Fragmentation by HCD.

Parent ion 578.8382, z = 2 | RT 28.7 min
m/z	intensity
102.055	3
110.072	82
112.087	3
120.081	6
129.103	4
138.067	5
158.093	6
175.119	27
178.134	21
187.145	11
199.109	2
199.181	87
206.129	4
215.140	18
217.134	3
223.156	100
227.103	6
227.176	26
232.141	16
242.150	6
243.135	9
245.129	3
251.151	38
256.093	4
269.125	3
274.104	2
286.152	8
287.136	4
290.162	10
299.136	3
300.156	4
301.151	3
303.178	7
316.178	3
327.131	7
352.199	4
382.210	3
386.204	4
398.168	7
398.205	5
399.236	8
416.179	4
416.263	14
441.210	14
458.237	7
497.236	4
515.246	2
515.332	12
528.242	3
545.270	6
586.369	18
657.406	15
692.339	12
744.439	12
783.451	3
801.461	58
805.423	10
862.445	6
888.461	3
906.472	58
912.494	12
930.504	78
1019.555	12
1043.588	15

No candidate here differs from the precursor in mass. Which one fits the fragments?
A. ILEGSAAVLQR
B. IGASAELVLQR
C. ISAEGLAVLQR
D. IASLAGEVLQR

A, which is ILEGSAAVLQR.

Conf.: near certain, 99%
Marked peaks: y1 (175.119); y2 (303.178); y3 (416.263); y4 (515.332); y5 (586.369); y6 (657.406); y7 (744.439); y8 (801.461); y9 (930.504); y10 (1043.588); b2 (227.176); y1-NH3 (158.093); y2-NH3 (286.152); y3-NH3 (399.236); y8-H2O (783.451); y9-H2O (912.494); a2 (199.181); int(LE-CO) (215.140); int(LQ) (242.150); int(LE) (243.135); int(EGS-H2O) (256.093); int(EGS) (274.104); int(GSAA) (287.136); int(LEG) (300.156); Imm-E (102.055); Imm-R-NH3 (112.087)